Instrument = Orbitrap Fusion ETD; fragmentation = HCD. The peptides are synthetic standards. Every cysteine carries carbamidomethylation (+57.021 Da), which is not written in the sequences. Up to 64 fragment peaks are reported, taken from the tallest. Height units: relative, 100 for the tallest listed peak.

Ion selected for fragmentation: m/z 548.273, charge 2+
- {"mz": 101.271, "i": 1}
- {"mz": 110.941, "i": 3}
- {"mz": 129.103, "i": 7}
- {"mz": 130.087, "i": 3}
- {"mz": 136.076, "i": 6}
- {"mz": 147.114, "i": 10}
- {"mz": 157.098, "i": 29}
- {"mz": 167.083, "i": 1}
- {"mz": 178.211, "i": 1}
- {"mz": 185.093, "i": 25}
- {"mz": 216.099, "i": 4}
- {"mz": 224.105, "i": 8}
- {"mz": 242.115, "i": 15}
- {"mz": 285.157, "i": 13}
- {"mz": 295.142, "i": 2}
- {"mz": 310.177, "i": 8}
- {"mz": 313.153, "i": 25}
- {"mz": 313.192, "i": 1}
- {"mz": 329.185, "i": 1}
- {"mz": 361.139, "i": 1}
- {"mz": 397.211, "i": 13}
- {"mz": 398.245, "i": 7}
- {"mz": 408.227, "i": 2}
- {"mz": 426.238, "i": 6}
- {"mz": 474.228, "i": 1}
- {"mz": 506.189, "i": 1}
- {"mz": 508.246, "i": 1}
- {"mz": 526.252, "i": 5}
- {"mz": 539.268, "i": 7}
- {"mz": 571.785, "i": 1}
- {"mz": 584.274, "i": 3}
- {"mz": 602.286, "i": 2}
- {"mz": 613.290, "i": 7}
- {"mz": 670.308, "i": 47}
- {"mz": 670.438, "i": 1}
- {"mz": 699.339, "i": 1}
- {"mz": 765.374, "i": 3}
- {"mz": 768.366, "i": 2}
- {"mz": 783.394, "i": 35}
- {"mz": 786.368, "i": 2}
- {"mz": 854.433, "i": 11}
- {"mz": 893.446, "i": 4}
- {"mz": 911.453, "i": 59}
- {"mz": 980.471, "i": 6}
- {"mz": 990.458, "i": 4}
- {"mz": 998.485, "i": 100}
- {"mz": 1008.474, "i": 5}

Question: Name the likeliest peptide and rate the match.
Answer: PSGALGSESYK (99%)

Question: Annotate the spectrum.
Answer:
  129.103 y1-H2O
  130.087 y1-NH3
  136.076 Y immonium
  147.114 y1
  157.098 a2
  167.083 b2-H2O
  185.093 b2
  216.099 internal SGA
  224.105 b3-H2O
  242.115 b3
  285.157 a4
  295.142 b4-H2O
  310.177 y2
  313.153 b4
  329.185 internal SGAL
  361.139 internal GSES
  397.211 y3
  398.245 a5
  408.227 b5-H2O
  426.238 b5
  508.246 y4-H2O
  526.252 y4
  539.268 p-H2O++
  613.290 y5
  670.308 y6
  699.339 b8
  783.394 y7
  786.368 b9
  854.433 y8
  893.446 y9-H2O
  911.453 y9
  980.471 y10-H2O
  998.485 y10

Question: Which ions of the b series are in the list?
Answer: b2, b3, b4, b5, b8 and b9.

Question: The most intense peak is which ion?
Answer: m/z 998.485 is assigned as y10, that is, the last 10 residues (SGALGSESYK), charge 1+.

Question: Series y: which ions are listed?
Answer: y1, y2, y3, y4, y5, y6, y7, y8, y9 and y10.